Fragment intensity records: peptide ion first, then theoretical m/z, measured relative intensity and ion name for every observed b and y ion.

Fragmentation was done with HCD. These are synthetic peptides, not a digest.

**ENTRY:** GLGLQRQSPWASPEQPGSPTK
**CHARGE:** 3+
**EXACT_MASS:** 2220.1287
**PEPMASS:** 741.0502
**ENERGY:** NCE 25
(147.113,10)(y1) (171.113,50)(b2) (228.134,60)(b3) (341.218,30)(b4) (345.213,140)(y3) (420.738,40)(b8^2) (432.245,30)(y4) (469.264,110)(b9^2) (470.740,669)(y9^2) (489.267,10)(y5)
(514.256,310)(y10^2) (549.775,20)(y11^2) (562.304,230)(b10^2) (586.320,410)(y6) (597.823,400)(b11^2) (625.378,30)(b6) (641.339,460)(b12^2) (689.865,10)(b13^2) (691.341,210)(y13^2) (714.378,80)(y7)
(734.857,30)(y14^2) (753.437,50)(b7) (818.416,90)(b15^2) (840.469,300)(b8) (843.421,80)(y8) (876.937,60)(y16^2) (938.969,40)(b18^2) (940.473,999)(y9) (940.966,140)(y17^2) (997.508,40)(y18^2)
(1026.019,200)(y19^2) (1027.505,569)(y10) (1098.543,340)(y11) (1123.601,100)(b10) (1194.638,200)(b11) (1281.670,260)(b12) (1284.622,60)(y12) (1381.675,30)(y13)
END

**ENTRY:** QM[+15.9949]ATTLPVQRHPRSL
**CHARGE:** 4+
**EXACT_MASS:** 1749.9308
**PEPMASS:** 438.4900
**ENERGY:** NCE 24
(132.102,20)(y1) (363.881,280)(y9^3) (401.575,20)(y10^3) (447.257,30)(y7^2) (468.941,10)(y12^3) (472.288,20)(y4) (492.620,30)(y13^3) (496.791,60)(y8^2) (545.317,999)(y9^2) (549.234,110)(b5)
(601.859,30)(y10^2) (652.383,20)(y11^2)
END

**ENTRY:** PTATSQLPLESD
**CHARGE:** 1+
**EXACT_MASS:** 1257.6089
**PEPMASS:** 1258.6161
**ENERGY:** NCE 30
(270.145,250)(b3) (371.193,490)(b4) (458.225,460)(b5) (560.256,999)(y5) (586.283,869)(b6) (673.340,450)(y6) (699.367,979)(b7) (796.420,390)(b8)
END

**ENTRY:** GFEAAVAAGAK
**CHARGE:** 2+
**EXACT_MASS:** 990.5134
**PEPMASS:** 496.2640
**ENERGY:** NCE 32
(147.113,110)(y1) (205.097,919)(b2) (218.150,70)(y2) (258.661,30)(y6^2) (275.171,290)(y3) (294.179,20)(y7^2) (334.140,260)(b3) (346.208,380)(y4) (405.177,80)(b4) (417.246,739)(y5)
(476.214,40)(b5) (516.314,490)(y6) (587.351,759)(y7) (658.388,999)(y8) (787.431,789)(y9)
END

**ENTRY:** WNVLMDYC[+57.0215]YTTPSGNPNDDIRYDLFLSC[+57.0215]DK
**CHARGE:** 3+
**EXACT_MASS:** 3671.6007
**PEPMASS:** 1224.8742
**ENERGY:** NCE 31
(147.113,70)(y1) (262.140,90)(y2) (301.130,999)(b2) (400.198,619)(b3) (422.170,140)(y3) (509.202,410)(y4) (513.282,110)(b4) (622.286,180)(y5) (759.349,50)(b6) (769.355,120)(y6)
(882.439,90)(y7) (935.936,170)(y15^2) (1021.468,90)(y17^2) (1064.984,40)(y18^2) (1113.510,460)(y19^2) (1164.034,130)(y20^2) (1214.558,110)(y21^2) (1296.090,60)(y22^2) (1316.630,40)(y10) (1429.714,130)(y11)
(1870.864,60)(y15)
END

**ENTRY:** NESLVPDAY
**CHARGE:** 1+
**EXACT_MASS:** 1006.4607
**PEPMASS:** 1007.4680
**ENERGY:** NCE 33
(182.081,84)(y1) (244.093,795)(b2) (253.118,96)(y2) (331.125,445)(b3) (368.145,72)(y3) (444.209,253)(b4) (465.198,999)(y4) (543.277,120)(b5) (564.266,132)(y5)
END

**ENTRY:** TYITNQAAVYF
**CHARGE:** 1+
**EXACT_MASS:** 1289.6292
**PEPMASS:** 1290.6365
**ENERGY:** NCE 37
(166.086,10)(y1) (265.118,999)(b2) (329.150,50)(y2) (378.202,290)(b3) (479.250,130)(b4) (593.293,120)(b5) (721.352,70)(b6) (792.389,50)(b7) (863.426,20)(b8)
END

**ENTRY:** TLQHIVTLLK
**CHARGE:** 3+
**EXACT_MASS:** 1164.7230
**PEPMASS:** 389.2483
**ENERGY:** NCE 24
(147.113,200)(y1) (187.144,999)(y3^2) (215.139,190)(b2) (240.632,20)(b4^2) (260.197,130)(y2) (297.174,20)(b5^2) (343.198,10)(b3) (373.281,50)(y3) (397.232,10)(b7^2) (412.274,270)(y7^2)
(474.329,280)(y4) (476.303,200)(y8^2) (480.257,100)(b4) (532.845,420)(y9^2) (573.397,270)(y5) (593.341,60)(b5) (686.481,250)(y6) (692.409,50)(b6) (793.457,30)(b7) (823.540,140)(y7)
(906.541,10)(b8)
END

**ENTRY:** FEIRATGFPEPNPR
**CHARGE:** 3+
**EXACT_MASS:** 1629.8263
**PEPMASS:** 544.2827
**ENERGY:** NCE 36
(175.119,70)(y1) (242.137,70)(y4^2) (272.172,90)(y2) (277.118,30)(b2) (355.185,90)(y6^2) (386.215,40)(y3) (483.267,999)(y4) (546.303,40)(b4) (612.310,120)(y5) (677.865,60)(y12^2)
(709.363,430)(y6) (718.388,10)(b6) (742.386,10)(y13^2) (775.410,320)(b7) (922.478,290)(b8)
END